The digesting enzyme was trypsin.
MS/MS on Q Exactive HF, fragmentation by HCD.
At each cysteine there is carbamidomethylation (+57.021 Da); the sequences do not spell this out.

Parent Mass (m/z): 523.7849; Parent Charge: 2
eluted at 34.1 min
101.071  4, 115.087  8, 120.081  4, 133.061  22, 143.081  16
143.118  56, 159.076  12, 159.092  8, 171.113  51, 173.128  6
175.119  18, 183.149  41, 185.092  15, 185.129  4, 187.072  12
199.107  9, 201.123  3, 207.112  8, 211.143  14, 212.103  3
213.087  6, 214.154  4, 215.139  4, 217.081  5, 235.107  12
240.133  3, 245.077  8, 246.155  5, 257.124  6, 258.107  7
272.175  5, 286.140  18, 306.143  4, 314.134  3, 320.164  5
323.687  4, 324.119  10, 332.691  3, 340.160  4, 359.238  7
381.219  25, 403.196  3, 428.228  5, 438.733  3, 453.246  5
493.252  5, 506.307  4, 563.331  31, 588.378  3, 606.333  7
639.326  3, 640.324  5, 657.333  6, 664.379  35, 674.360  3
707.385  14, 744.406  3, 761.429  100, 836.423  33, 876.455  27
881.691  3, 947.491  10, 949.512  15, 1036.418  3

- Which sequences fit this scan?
  VADPTGFLAR
Match probability: 99%

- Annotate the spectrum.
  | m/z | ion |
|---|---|
| 120.08 | imm. F |
| 143.12 | a2 |
| 159.08 | internal TG |
| 171.11 | b2 |
| 175.12 | y1 |
| 185.09 | internal DP-CO |
| 185.13 | internal LA |
| 187.07 | internal AD |
| 199.11 | internal PT |
| 213.09 | internal DP |
| 246.16 | y2 |
| 286.14 | b3 |
| 306.14 | internal TGF |
| 314.13 | internal DPT |
| 323.69 | y6-H2O^2 |
| 332.69 | y6^2 |
| 359.24 | y3 |
| 381.22 | y7^2 |
| 403.20 | internal PTGF |
| 438.73 | y8^2 |
| 506.31 | y4 |
| 563.33 | y5 |
| 664.38 | y6 |
| 744.41 | y7-NH3 |
| 761.43 | y7 |
| 876.46 | y8 |
| 947.49 | y9 |

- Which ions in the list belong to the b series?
  b2 and b3.

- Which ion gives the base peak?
  Ion: y7. m/z: 761.429. Corresponds to the last 7 residues (PTGFLAR), charge 1+.

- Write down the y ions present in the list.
  y1, y2, y3, y4, y5, y6, y7, y8 and y9.